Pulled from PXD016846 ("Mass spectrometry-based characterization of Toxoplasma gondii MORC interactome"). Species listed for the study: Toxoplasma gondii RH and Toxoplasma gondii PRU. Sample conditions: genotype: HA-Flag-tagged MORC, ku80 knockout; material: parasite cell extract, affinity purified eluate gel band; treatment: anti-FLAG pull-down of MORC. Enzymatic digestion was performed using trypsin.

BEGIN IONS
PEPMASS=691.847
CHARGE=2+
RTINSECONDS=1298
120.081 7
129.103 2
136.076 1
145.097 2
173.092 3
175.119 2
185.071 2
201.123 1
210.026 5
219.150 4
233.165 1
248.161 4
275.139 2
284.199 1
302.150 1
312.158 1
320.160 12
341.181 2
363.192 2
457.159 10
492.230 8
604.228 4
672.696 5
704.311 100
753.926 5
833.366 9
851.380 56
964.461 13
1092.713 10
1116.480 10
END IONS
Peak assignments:
mz,ion
248.161,y2 +TK
363.192,y3 +D
492.230,y4 +E
704.311,y6 +PD
851.380,y7 +F
964.461,y8 +L
173.092,b2 +TA
320.160,b3 +F
129.103,y1-H2O
833.366,y7-H2O
302.150,b3-H2O
145.097,a2
457.159,int(PDED)
120.081,immonium F
Rank 1: TAFVLFPDEDTK - high, 99%
Chemical formula: C64H95N13O21; Calculated monoisotopic mass: 1381.6765 Da; Explained intensity: 80%; Cleavages seen: 8 of 11; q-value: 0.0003; Stretches of unproven order: T1-A2, P7-D8, T11-K12